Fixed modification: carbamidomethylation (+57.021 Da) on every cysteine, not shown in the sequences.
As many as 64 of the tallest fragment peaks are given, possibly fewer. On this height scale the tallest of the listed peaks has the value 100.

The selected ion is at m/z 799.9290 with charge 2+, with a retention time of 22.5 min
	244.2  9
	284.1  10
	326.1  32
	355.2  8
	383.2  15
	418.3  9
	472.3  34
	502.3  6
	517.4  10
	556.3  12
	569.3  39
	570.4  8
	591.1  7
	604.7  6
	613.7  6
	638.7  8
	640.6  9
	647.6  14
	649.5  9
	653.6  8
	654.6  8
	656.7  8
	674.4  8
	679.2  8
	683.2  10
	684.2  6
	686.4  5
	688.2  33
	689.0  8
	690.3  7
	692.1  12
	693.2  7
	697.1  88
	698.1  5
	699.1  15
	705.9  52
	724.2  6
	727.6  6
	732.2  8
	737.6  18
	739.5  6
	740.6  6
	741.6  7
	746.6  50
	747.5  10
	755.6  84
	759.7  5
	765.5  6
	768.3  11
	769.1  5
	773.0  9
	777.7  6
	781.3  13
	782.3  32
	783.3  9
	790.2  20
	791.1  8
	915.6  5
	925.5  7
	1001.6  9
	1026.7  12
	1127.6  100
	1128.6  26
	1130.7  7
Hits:
1) VIANAEGNRTTPSVVA	0.99
PTMs: none; Elemental formula: C67H115N21O24; Error: +0.7 ppm; Share of listed intensity explained: 35%; Bond coverage: 8 of 15; Source protein: Chaperone protein DnaK (dnaK, P17820); Position in protein: 26-41; Measured neutral mass: 1597.843 Da; Stretches of unproven order: V1-A3, N4-A5, G7-R9, P12-V14
Fragment annotation: b(11) = 1127.6, b(15) 2+ = 755.6, b(14) 2+ = 705.9, y(5) = 472.3, b(11) 13C = 1128.6, b(10) = 1026.7, b(3) = 284.1, y(13)-H2O 2+ = 649.5, y(10) = 1001.6, y(7) = 674.4, b(9) = 925.5, y(11) = 1130.7

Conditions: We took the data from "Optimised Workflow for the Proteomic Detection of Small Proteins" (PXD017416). Material from Bacillus subtilis subsp. subtilis str. 168 was analysed. Protease: trypsin. Fragmentation was carried out by CID. MS2 resolution: low (0.5 m/z tolerance).